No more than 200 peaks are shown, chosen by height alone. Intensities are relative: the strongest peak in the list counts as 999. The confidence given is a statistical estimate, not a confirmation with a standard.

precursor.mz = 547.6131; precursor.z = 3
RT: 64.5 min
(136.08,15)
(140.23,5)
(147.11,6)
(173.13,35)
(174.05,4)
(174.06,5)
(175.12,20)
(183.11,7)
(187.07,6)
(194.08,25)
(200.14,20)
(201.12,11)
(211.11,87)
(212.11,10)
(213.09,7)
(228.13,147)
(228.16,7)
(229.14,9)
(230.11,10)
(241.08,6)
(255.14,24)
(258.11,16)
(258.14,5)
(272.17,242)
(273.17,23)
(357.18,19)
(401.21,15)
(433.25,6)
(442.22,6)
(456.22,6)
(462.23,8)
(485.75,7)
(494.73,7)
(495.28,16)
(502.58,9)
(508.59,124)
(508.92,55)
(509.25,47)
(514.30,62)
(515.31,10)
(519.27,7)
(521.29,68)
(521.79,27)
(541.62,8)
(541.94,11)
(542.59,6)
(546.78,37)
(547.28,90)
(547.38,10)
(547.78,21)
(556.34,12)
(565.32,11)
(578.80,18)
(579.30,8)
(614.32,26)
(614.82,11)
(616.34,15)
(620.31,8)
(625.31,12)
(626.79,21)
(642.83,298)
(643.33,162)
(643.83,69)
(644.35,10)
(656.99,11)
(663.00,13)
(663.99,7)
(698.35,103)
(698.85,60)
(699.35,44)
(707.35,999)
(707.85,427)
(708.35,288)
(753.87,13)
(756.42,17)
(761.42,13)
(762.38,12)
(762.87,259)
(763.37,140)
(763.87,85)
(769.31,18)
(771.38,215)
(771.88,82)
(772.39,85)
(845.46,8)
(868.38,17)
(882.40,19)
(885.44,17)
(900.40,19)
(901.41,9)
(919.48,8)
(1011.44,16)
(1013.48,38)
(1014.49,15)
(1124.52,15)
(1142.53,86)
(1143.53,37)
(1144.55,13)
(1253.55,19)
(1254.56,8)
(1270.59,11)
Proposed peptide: VQEGADRELELEPR
How sure: firm, 99%
Could also be: nothing close
Modified residues: none
Precursor mass error: +0.6 ppm
Backbone bonds with an ion: 11 of 13
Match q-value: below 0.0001
From protein: Hydratase (WMQ36_20345, A0ABV1DDU5)
Position in protein: 605-618
Organism: Enterocloster hominis
Measured neutral mass: 1639.817 Da
Residues whose order the peaks leave open: R7-E8, L9-E10
Assigned peaks: 707.35 = y12++; 707.85 = y12++ 13C; 642.83 = y11++; 708.35 = y12++ 13C2; 762.87 = y13-NH3++; 272.17 = y2; 771.38 = y13++; 643.33 = y11++ 13C; 228.13 = b2; 763.37 = y13-NH3++ 13C; 698.35 = y12-H2O++; 211.11 = b2-NH3; 772.39 = y13++ 13C2; 763.87 = y13-NH3++ 13C2; 771.88 = y13++ 13C; 643.83 = y11++ 13C2; 521.29 = y8++; 514.30 = y4; 698.85 = y12-H2O++ 13C; 699.35 = y12-H2O++ 13C2; 521.79 = y8++ 13C; 614.32 = y10++; 255.14 = y2-NH3; 273.17 = y2 13C; 175.12 = y1; 200.14 = a2; 357.18 = b3; 578.80 = y9++; 868.38 = b8-NH3; 756.42 = y6; 258.11 = int QE; 401.21 = y3; 762.38 = y13-H2O++; 614.82 = y10++ 13C; 541.94 = precursor-NH3+++; 212.11 = b2-NH3 13C; 230.11 = int QE-CO; 229.14 = b2 13C; 579.30 = y9++ 13C; 187.07 = int EG

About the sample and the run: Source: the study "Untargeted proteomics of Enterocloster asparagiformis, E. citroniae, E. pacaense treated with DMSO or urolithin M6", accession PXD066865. Recorded for this sample: material: cell lysate; treatment: vehicle (DMSO); time: 4 h. The peptides result from digestion with trypsin. Instrument for these spectra: Orbitrap Fusion.